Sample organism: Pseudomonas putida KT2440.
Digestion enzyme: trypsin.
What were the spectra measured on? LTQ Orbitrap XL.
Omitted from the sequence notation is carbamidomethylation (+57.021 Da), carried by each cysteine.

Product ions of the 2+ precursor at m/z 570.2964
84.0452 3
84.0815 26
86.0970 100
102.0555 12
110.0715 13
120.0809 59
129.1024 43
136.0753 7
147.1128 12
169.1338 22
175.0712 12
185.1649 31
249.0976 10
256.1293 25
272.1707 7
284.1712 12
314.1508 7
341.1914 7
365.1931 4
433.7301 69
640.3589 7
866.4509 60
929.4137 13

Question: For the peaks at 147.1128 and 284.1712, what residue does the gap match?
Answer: The spacing of 137.0584 matches histidine (H), whose residue mass is 137.0589.

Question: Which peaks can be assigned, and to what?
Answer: 147.11: y1 | 284.17: y2 | 640.36: y5 | 866.45: y7 | 433.73: y7^2 | 175.07: b2 | 129.10: y1-H2O | 256.13: b3-H2O | 84.05: immonium E-H2O | 84.08: immonium K-NH3 | 86.10: immonium L/I | 102.06: immonium E | 110.07: immonium H

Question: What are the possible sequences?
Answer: {"SSVPEGLWHK": "very high"}

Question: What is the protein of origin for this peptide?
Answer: Acetyl-coenzyme A carboxylase carboxyl transferase subunit beta (accD, Q88LD9), residues 21 to 30.